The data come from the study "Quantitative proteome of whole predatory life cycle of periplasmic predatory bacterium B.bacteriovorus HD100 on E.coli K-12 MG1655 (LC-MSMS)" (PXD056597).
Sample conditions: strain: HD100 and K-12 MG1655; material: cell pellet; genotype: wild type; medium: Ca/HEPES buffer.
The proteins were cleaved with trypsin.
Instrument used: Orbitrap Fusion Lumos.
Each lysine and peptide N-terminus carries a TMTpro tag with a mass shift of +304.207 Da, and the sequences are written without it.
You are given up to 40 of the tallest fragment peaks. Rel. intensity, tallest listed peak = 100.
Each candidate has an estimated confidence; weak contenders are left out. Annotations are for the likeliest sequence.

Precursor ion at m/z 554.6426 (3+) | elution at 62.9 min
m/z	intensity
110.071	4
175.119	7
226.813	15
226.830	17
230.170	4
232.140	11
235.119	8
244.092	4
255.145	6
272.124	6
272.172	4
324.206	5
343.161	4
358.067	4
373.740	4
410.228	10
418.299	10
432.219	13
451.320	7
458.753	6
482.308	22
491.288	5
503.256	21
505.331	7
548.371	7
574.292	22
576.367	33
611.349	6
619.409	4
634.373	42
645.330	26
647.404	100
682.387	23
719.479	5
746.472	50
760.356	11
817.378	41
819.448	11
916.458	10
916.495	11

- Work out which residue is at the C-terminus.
  That is arginine (R).

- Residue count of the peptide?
  Residue count: 15.

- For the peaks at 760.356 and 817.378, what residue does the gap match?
  The gap amounts to 57.022; the matching residue is glycine (G) at residue mass 57.021.

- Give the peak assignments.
  647.40: b4; 746.47: b5; 817.38: y9; 576.37: b3; 645.33: y7; 574.29: y6; 503.26: y5; 432.22: y4; 232.14: y2; 760.36: y8; 418.30: b1; 505.33: b2; 548.37: a3; 175.12: y1; 272.12: int(VGD); 619.41: a4; 343.16: int(VGDA); 244.09: int(GDA)

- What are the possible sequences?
  LSAAVVGDAAAAEGR (near certain)